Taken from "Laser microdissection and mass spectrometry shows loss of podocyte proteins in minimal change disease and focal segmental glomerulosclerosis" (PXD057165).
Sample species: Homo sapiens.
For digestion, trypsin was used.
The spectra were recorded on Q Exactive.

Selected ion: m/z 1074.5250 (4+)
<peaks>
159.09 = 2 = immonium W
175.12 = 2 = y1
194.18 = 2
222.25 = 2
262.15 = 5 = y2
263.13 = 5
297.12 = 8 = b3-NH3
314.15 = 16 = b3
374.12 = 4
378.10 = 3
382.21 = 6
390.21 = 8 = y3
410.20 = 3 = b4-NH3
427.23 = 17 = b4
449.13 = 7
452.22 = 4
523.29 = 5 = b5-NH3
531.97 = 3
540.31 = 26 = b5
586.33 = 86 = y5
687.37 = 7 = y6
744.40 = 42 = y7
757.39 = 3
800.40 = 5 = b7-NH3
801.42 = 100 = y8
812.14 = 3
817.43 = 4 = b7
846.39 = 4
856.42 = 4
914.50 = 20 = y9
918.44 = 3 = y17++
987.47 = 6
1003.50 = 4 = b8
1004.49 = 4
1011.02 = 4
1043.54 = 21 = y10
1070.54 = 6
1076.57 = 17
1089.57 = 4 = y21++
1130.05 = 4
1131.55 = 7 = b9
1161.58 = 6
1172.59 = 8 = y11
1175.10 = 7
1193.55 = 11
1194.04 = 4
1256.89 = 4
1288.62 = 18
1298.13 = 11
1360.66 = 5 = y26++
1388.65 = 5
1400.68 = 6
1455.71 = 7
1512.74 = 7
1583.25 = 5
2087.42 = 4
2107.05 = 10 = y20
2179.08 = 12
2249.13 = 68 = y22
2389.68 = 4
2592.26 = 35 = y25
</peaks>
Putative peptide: QGQIIYNWQGAQSTQDEVAASAILTAQLDEELGGTPVQSR and a sodium ion in place of a proton (+21.982 Da), position not fixed by the fragments (probable)
Taxon: Homo sapiens; Observed mass: 4294.071 Da